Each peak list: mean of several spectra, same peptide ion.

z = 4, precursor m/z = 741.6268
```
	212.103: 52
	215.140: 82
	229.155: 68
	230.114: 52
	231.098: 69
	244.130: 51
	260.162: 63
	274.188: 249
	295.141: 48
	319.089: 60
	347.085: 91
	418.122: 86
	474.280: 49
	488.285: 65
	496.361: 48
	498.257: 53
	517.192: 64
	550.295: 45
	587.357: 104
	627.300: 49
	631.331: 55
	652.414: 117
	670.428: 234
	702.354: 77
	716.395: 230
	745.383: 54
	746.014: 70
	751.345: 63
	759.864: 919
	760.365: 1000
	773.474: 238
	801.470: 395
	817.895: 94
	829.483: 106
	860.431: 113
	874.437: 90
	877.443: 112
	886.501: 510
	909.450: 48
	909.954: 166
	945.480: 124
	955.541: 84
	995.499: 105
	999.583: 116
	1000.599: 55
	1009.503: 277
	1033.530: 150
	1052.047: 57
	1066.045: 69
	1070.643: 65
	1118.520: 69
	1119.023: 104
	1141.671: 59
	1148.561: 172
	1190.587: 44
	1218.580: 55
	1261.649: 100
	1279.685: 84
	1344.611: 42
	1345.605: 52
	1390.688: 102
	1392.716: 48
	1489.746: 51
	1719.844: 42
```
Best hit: RILLSSMP(+15.99)GCAVTEVEIDGVLHEYSTK (55%) or RILLSSM(+15.99)PGCAVTEVEIDGVLHEYSTK (40%)
These differ only in where the modification sits.
Taxon: Escherichia coli
What each peak is for the leading candidate:
mz,ion
801.470,b7
773.474,a7
670.428,b6
1148.561,y10
909.954,y16^2
1033.530,y9
945.480,y17^2
652.414,b6-H2O
860.431,y15^2
877.443,y7
1390.688,y12
1261.649,y11
631.331,y11^2
745.383,y13^2
498.257,y4
1489.746,y13
627.300,y5
496.361,b4
1719.844,y15

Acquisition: The sample was sourced from Escherichia coli. The data were collected using HCD fragmentation.